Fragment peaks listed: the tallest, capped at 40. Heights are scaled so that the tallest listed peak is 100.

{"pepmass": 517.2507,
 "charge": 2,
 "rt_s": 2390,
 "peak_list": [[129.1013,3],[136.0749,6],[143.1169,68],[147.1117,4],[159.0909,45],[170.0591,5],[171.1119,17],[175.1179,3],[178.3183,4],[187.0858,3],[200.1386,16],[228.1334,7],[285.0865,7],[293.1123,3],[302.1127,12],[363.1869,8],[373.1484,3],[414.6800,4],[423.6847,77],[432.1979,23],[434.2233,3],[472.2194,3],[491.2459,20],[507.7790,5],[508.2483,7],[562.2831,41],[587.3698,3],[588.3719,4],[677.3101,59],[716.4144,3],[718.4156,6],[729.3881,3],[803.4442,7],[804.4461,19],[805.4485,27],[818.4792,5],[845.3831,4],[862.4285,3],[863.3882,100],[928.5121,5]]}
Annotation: y1 +K 147.1117; y3 +SE 363.1869; y4 +A 434.2233; y5 +G 491.2459; y6 +A 562.2831; y7 +D 677.3101; y8 +W 863.3882; y8(2+) 432.1979; b2 +GI 171.1119; b4 +WD 472.2194; y1-18 129.1013; y8-18 845.3831; y8-17(2+) 423.6847; a2 143.1169; precursor-18(2+) 508.2483; internal-WD 302.1127; internal-WDA 373.1484; immonium W 159.0909
Peptide call: GIWDAGASEK
ID confidence: very high
Alternatives: -
Formula: C45H68N12O16 | Calculated mass: 1032.4876 Da | Precursor error: -0.8 ppm | Matched intensity: 77% | Bond coverage: 7 of 9 | Source protein: Urease accessory protein UreF (AAT19DRAFT_11762, A0A2S9ZWI2) | Location: 311-320

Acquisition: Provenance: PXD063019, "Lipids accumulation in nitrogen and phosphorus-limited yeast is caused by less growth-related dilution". Species listed for the study: Yarrowia lipolytica and Rhodotorula toruloides. The sample: strain: IFO0880; material: cells; method: label-free data-dependent acquisition, Orbitrap Fusion Lumos. The proteins had been digested by trypsin. MS2 fragmentation method: HCD.